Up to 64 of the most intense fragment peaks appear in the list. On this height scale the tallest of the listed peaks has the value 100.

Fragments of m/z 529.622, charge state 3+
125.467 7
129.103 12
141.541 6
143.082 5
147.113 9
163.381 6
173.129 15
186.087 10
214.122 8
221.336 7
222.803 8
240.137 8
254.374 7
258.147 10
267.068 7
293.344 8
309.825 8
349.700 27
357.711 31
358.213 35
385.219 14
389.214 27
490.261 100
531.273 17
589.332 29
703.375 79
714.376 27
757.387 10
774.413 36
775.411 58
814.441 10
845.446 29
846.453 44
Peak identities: 129.103 -> b2²⁺, 143.082 -> AA internal, 147.113 -> y1, 186.087 -> AN internal, 258.147 -> b4²⁺, 389.214 -> y3, 490.261 -> y4, 589.332 -> y5, 703.375 -> y6, 757.387 -> y7-NH3, 774.413 -> y7, 845.446 -> y8
Best hit: KKEEQVAANVTNQK
Estimated probability: 99%
Modifications: none; Molecular formula: C66H115N21O24; Share of listed intensity explained: 50%; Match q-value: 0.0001; Protein match: SERF-like protein (LOC113501643, A0A7E5WD22); Residues: 52-65; Protein's organism: Trichoplusia ni; Observed mass: 1585.844 Da; Order not shown by the fragments: Q5-V6, N12-Q13

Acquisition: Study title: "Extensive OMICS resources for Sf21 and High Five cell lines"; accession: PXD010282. Species listed for the study: Spodoptera frugiperda and Trichoplusia ni. Sample conditions: strain: High Five; material: cells; extract: tryptic peptides, high pH reversed-phase prefractionated; method: MaxQuant Andromeda peak list, HCD FTMS. enzyme=trypsin. Fragments with a clear isotope pattern were recalculated as singly charged ions.